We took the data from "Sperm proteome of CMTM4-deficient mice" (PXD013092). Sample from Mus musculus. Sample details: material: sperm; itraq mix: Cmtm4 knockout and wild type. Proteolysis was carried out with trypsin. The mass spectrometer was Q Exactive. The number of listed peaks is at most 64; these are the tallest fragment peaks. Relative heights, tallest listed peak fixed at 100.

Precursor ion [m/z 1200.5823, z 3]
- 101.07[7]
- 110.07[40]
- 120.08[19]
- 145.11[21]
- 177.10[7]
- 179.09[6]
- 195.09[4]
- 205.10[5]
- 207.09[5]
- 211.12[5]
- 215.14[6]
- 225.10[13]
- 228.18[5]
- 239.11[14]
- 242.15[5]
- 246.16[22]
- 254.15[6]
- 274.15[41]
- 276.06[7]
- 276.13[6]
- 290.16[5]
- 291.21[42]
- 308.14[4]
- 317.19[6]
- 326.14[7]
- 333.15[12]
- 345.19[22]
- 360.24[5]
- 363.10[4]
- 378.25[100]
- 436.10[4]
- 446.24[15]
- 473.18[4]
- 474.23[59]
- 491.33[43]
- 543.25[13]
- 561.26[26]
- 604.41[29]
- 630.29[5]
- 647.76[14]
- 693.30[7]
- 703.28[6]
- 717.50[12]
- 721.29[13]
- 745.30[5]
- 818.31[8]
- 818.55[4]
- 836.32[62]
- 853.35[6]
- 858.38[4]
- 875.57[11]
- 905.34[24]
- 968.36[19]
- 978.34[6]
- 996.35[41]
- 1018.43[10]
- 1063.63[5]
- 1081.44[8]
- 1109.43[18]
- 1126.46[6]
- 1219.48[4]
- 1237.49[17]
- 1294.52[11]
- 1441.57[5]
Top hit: [+144.1021]-EAESC[+57.0215]DC[+57.0215]LQGFQLTHSLGGGTGSGMGTLLISK[+144.1021] [high, 99%]
Modified residues: an iTRAQ 4-plex tag on the N-terminus, carbamidomethylation on C5, carbamidomethylation on C7 and an iTRAQ 4-plex tag on K32; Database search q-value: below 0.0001; Measured neutral mass: 3598.725 Da; Stretches of unproven order: Q12-S23, G24-M25
Marked peaks: 101.07: imm Q, 110.07: imm H, 120.08: imm F, 145.11: intact tag, 177.10: internal GF-CO, 205.10: internal GF, 207.09: internal HS-H2O, 211.12: internal TH-CO, 215.14: internal LT, 225.10: internal HS, 239.11: internal TH, 242.15: internal LQ, 246.16: a1, 274.15: b1, 276.06: internal C[+57.0215]D, 276.13: internal FQ, 291.21: y1, 308.14: internal THS-H2O, 317.19: a2, 326.14: internal THS, 333.15: internal QGF, 345.19: b2, 360.24: y2-H2O, 363.10: internal SC[+57.0215]D, 378.25: y2, 436.10: internal C[+57.0215]DC[+57.0215], 446.24: a3, 474.23: b3, 491.33: y3, 543.25: b4-H2O, 561.26: b4, 604.41: y4, 693.30: a5, 703.28: b5-H2O, 717.50: y5, 721.29: b5, 818.31: b6-H2O, 818.55: y6, 836.32: b6, 875.57: y7, 968.36: a7, 978.34: b7-H2O, 996.35: b7, 1063.63: y9, 1081.44: a8, 1109.43: b8, 1219.48: b9-H2O, 1237.49: b9, 1294.52: b10, 1441.57: b11